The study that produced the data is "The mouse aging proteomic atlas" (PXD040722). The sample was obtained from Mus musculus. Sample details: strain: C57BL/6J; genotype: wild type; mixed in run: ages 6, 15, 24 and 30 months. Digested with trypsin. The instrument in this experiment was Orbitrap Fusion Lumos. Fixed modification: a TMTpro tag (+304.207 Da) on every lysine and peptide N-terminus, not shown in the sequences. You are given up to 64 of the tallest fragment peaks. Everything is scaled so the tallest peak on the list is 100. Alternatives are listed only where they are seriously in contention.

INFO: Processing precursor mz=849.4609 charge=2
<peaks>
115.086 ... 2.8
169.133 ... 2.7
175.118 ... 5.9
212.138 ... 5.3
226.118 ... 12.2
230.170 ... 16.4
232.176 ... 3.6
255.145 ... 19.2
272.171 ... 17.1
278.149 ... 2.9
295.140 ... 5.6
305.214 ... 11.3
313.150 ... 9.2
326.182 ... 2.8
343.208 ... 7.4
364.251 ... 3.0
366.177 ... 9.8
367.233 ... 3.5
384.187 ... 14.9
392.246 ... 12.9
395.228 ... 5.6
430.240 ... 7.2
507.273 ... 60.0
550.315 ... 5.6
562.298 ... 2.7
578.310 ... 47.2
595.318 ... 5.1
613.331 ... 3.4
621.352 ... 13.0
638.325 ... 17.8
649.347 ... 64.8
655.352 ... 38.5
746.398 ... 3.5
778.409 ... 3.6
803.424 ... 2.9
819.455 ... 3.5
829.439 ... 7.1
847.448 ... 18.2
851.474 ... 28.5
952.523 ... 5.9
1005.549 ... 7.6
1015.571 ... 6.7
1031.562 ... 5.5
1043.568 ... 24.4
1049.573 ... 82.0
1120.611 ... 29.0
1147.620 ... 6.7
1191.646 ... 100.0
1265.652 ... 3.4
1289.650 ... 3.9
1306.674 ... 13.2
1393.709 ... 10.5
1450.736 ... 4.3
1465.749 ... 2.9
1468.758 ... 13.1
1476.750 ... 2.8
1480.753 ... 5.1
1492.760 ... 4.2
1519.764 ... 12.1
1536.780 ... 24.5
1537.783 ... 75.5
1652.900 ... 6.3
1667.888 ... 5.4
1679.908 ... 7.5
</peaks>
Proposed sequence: SDAAPTPVPQSAPR
ID confidence: 0.99
Alternative assignments: none
Chemical formula: C67[13C]7H121N19[15N]2O24
Precursor mass error: +0.2 ppm
Intensity explained: 74%
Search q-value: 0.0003
Protein match: Eukaryotic translation initiation factor 2A (Eif2a, Q8BJW6)
Taxon: Mus musculus
Observed mass: 1696.907 Da
Peaks accounted for: 175.118 y1, 272.171 y2, 343.208 y3, 430.240 y4, 655.352 y6, 851.474 y8, 952.523 y9, 1049.573 y10, 1120.611 y11, 1191.646 y12, 1306.674 y13, 392.246 b1, 507.273 b2, 578.310 b3, 649.347 b4, 746.398 b5, 847.448 b6, 1043.568 b8, 255.145 y2-NH3, 326.182 y3-NH3, 638.325 y6-NH3, 1031.562 y10-H2O, 1289.650 y13-NH3, 829.439 b6-H2O, 364.251 a1, 550.315 a3, 621.352 a4, 819.455 a6, 1015.571 a8, 226.118 PQ internal, 295.140 PQS-H2O internal, 313.150 PQS internal, 384.187 PQSA internal, 395.228 PTPV internal, 305.214 cleaved tag